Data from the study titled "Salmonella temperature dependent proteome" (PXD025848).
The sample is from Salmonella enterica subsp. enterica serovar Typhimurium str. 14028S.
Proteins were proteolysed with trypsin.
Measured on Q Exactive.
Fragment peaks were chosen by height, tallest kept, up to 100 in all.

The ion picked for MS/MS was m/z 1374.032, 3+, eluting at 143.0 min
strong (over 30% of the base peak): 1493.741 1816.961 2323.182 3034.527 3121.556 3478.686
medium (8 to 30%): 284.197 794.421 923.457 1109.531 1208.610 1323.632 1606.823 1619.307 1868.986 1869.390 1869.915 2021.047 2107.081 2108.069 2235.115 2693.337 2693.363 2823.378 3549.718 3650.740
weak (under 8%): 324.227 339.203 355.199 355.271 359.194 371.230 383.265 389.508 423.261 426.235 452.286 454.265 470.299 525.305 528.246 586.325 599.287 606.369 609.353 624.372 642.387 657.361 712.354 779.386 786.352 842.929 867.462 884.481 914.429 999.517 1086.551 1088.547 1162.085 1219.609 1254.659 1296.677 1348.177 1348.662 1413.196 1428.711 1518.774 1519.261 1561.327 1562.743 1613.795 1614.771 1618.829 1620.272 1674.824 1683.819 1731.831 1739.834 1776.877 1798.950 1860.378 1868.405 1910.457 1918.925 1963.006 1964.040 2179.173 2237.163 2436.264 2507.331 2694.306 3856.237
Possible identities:
1. LAVVSTANQDSPLMGEAISGASGFPILGLDVWEHAYYLK (99%)
Calculated monoisotopic mass: 4119.0663 Da
Peaks accounted for:
423.261  y3
586.325  y4
657.361  y5
794.421  y6
923.457  y7
1109.531  y8
1208.610  y9
1323.632  y10
1493.741  y12
1606.823  y13
1816.961  y15
1964.040  y16
2021.047  y17
2108.069  y18
2323.182  y21
1162.085  y21^2
2436.264  y22
2507.331  y23
2693.363  y25
3034.527  y28
3121.556  y29
1618.829  y30^2
3478.686  y32
1739.834  y32^2
3549.718  y33
3650.740  y34
1869.390  y35^2
1918.925  y36^2
284.197  b3
383.265  b4
470.299  b5
642.387  b7
884.481  b9
999.517  b10
1086.551  b11
1296.677  b13
1613.795  b16
1798.950  y15-18
1860.378  y35-18^2
1910.457  y36-17^2
452.286  b5-18
624.372  b7-18
867.462  b9-17
355.271  a4
324.227  internal-PIL
359.194  internal-VSTA
528.246  internal-PLMGE
599.287  internal-PLMGEA